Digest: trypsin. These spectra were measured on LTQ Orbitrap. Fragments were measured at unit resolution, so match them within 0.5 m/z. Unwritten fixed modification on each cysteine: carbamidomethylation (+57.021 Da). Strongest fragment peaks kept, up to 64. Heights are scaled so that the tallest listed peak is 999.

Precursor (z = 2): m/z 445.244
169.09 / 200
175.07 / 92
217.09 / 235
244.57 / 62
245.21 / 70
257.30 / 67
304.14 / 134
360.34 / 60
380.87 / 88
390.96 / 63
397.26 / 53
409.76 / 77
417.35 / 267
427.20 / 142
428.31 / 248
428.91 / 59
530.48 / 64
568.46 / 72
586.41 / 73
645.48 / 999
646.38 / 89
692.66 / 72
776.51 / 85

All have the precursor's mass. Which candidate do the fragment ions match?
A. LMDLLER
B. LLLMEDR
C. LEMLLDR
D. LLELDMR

A. A count of matched b and y ions gives 9 for A, 2 for B, 2 for C and 2 for D.

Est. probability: 99%
Fragment matches:
175.07	y1
217.09	a2
245.21	b2
304.14	y2
360.34	b3
417.35	y3
530.48	y4
568.46	b5-H2O
586.41	b5
645.48	y5
646.38	y5 isotope
776.51	y6